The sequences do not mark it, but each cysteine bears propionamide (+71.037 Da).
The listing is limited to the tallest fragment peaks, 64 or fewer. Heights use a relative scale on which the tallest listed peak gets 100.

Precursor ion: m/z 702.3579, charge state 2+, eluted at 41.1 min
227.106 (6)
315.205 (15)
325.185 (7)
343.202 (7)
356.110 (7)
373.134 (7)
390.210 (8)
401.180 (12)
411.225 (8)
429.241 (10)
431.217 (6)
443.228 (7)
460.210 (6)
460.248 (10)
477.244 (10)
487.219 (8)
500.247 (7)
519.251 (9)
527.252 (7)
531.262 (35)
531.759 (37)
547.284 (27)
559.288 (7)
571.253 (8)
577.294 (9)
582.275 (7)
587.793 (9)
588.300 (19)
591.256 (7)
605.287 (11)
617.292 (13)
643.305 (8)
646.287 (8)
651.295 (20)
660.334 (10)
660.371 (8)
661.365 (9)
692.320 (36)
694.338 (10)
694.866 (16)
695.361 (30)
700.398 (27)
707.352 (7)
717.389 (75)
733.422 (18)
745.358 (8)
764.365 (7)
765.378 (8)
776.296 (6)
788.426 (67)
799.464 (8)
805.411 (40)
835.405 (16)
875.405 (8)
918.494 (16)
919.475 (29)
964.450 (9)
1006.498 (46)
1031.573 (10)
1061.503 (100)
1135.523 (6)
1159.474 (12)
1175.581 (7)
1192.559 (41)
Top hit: ASALPEALCSQSR (0.99)
Theoretical neutral mass: 1402.6875 Da; Mass error: +9.8 ppm; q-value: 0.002; Protein's organism: Homo sapiens; Measured neutral mass: 1402.701 Da; Specificity: one end was not made by the enzyme; Residues whose order the peaks leave open: A1-A3, Q11-R13
Labelled peaks: 1061.503 y9, 531.759 y9^2+i, 531.262 y9^2, 651.295 y5, 835.405 y7, 315.205 a4, 477.244 y4, 587.793 y10^2, 964.450 y8, 390.210 y3, 411.225 internal-ALPE, 764.365 y6, 343.202 b4, 325.185 b4-H2O, 460.210 y4-NH3

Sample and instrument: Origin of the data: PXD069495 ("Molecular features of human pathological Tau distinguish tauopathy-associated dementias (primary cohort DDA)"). Organism(s): Homo sapiens. The sample: material: cerebral cortex; clinical group: chronic traumatic encephalopathy; extract: sarkosyl-insoluble fraction. Cleavage enzyme: trypsin. Instrument used: timsTOF Pro.